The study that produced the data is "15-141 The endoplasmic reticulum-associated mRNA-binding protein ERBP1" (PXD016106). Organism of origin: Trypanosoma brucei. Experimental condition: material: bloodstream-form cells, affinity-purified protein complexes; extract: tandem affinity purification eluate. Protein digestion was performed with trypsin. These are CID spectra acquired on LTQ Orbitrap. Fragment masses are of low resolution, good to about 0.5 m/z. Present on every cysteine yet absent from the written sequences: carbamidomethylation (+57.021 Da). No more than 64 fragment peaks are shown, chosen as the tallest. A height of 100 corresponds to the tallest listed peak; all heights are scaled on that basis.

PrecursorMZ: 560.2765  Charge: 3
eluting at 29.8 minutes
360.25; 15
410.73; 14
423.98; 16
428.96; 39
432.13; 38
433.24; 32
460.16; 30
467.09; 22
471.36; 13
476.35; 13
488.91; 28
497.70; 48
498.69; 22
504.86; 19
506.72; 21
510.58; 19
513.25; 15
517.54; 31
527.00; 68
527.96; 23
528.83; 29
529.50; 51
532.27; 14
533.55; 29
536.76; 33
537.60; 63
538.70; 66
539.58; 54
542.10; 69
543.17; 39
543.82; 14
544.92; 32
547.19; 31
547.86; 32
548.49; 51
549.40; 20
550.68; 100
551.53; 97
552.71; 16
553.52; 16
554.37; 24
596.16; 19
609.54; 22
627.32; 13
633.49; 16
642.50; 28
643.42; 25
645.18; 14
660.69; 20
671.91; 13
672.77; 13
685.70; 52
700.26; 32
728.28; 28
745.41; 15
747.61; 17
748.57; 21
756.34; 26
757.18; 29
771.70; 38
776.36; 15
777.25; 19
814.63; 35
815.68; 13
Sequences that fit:
1) HSGDTETHEGVIVAAR [0.90]
Mods: none | Chemical formula: C69H111N23O26 | Calculated mass: 1677.8071 Da | Precursor error: +0.4 ppm | Share of listed intensity explained: 19% | From protein: Large ribosomal subunit protein uL29m (Tb09.160.5240, Q38EM7) | Protein positions: 240-255 | Taxon: Trypanosoma brucei | Order not shown by the fragments: S2-E6, G10-V11, I12-R16
Assigned peaks:
mz,ion
476.35,y9++
497.70,b9++
527.00,y10++
529.50,y5+
627.32,b6+
685.70,y7+
728.28,y14++ or b7+
771.70,y15++
814.63,y8+
815.68,y8+ isotope